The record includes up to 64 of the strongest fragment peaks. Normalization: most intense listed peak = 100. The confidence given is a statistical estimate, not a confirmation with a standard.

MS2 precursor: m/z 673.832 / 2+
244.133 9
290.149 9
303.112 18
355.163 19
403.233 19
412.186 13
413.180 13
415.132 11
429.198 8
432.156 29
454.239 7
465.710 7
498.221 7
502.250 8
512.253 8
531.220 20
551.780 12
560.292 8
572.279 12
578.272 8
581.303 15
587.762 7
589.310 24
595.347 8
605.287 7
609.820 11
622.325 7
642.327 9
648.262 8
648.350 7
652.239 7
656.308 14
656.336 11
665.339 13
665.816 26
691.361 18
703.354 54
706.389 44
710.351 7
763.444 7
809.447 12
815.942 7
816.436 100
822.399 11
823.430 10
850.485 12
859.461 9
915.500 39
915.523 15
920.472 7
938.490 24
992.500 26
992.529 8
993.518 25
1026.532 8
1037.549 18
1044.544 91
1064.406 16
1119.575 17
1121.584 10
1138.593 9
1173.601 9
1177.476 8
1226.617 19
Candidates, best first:
1. C(pam)QEVINWLDR, very strong, 99%
Molecular formula: C58H91N17O18S; Share of listed intensity explained: 41%; Neutral mass: 1345.649 Da; Residues the ladder does not order: C1-Q2, D9-R10
Peak assignments: y6 816.44; y8 1044.54; y5 703.35; y7 915.50; b3 432.16; y4 589.31; b4 531.22; y3 403.23; b2 303.11; y4-NH3 572.28; b3-NH3 415.13; y2 290.15; y8-H2O 1026.53

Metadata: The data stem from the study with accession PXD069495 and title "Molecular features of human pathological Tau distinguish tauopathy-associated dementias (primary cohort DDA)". Material from Homo sapiens was analysed. Conditions of this sample: material: cerebral cortex; clinical group: chronic traumatic encephalopathy; extract: sarkosyl-insoluble fraction. Protein cleavage by trypsin. Mass spectrometer: timsTOF Pro.